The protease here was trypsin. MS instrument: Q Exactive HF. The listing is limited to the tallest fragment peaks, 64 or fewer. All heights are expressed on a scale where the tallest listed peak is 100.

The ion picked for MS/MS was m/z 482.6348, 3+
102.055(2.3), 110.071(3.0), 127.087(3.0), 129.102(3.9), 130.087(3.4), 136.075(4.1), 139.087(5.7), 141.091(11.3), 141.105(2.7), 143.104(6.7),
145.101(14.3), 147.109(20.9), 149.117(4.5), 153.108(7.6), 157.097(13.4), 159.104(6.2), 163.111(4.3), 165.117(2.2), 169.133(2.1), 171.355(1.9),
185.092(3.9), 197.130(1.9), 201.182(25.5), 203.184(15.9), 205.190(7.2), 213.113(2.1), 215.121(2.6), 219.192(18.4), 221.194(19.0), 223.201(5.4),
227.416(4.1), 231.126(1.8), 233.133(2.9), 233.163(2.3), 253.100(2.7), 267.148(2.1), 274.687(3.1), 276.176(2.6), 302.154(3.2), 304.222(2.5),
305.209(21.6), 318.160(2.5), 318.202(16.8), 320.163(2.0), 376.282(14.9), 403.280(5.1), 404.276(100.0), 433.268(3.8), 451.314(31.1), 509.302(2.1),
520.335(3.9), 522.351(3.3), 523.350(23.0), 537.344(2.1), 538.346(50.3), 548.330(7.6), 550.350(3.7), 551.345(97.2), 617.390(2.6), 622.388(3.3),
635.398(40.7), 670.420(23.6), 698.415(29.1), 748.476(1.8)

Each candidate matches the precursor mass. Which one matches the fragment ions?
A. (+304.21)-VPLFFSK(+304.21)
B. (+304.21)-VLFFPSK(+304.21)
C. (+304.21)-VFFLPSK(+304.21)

C, peptide (+304.21)-VFFLPSK(+304.21). Series b and y, matched ions: 3 for A, 5 for B and 8 for C.

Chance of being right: 99%
Peaks accounted for:
451.314 y1
538.346 y2
635.398 y3
318.202 y3 2+
748.476 y4
404.276 b1
551.345 b2
698.415 b3
520.335 y2-H2O
617.390 y3-H2O
376.282 a1
523.350 a2
670.420 a3
157.097 int(PS-CO)
185.092 int(PS)
305.209 whole tag